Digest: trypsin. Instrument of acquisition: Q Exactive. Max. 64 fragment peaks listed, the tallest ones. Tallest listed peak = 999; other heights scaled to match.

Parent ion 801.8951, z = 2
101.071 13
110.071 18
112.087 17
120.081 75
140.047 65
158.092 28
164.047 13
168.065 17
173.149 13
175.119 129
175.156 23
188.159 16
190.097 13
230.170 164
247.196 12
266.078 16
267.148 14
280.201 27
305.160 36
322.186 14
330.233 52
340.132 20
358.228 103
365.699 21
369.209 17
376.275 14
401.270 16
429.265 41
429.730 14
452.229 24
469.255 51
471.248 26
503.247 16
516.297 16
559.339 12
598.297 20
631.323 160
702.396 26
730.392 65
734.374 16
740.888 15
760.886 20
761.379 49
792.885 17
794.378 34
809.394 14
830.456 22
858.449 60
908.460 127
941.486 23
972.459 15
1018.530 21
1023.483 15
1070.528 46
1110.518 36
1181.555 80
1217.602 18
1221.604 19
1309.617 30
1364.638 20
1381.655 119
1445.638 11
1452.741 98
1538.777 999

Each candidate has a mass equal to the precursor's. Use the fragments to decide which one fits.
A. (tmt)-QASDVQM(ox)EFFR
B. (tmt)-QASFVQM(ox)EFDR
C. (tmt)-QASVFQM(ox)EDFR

A: (tmt)-QASDVQM(ox)EFFR. b and y ions with a match: 11 for A, 4 for B and 5 for C.

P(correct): 99%
Peak annotations:
* 230.170 = whole tag
* 631.323 = b4
* 175.119 = y1
* 908.460 = y7-CH4SO
* 358.228 = b1
* 1181.555 = y10-CH4SO
* 120.081 = Imm-F
* 730.392 = b5
* 858.449 = b6
* 330.233 = a1
* 469.255 = y3
* 1070.528 = b8-CH4SO
* 429.265 = b2
* 305.160 = y2-NH3
* 1110.518 = y9-CH4SO
* 158.092 = y1-NH3
* 702.396 = a5
* 452.229 = y3-NH3
* 941.486 = b7-CH4SO
* 830.456 = a6
* 598.297 = y4
* 1217.602 = b9-CH4SO
* 792.885 = p-H2O++
* 112.087 = Imm-R-NH3
* 516.297 = b3
* 401.270 = a2
* 1023.483 = y8-CH4SO
* 972.459 = y7
* 322.186 = y2
* 809.394 = y6-CH4SO
* 101.071 = Imm-Q